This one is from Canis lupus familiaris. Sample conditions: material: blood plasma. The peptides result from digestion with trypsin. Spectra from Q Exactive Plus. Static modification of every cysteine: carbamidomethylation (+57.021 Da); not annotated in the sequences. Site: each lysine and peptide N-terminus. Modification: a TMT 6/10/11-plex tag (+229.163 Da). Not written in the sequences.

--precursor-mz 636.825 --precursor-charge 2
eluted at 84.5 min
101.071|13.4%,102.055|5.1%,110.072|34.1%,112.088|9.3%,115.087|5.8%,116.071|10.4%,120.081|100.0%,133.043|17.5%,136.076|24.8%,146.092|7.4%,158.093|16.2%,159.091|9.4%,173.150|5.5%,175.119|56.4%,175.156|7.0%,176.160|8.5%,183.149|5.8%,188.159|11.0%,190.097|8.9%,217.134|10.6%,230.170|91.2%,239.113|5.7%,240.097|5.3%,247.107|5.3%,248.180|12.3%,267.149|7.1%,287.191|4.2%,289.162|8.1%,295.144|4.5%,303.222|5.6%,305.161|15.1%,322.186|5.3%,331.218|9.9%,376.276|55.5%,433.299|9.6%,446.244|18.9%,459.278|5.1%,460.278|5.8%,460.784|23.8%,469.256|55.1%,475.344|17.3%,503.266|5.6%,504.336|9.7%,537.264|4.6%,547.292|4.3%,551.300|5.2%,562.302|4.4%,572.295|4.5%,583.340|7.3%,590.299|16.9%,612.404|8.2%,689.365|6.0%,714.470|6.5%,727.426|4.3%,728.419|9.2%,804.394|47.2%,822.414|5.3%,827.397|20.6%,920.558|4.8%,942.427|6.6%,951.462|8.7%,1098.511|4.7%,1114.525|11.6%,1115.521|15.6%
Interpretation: TDGSVDFFR (prob. 0.99)
PTMs: only the fixed ones
Chemical formula: C54[13C]4H86N13[15N]O18
Bond coverage: 8 of 8
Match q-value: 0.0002
From protein: Ficolin 2 (FCN2, A0A8C0PRX5)
Precursor neutral mass: 1271.635 Da
Residues the ladder does not order: none
Identified fragments: y1 = 175.12 | y2 = 322.19 | y3 = 469.26 | y7 = 827.40 | y8 = 942.43 | b1 = 331.22 | b2 = 446.24 | b3 = 503.27 | b4 = 590.30 | b5 = 689.37 | b6 = 804.39 | b7 = 951.46 | y1-NH3 = 158.09 | y2-NH3 = 305.16 | b4-H2O = 572.30 | a1 = 303.22 | a4 = 562.30 | int. FF-CO = 267.15 | int. FF = 295.14 | R-NH3 immonium = 112.09 | F immonium = 120.08 | intact tag = 230.17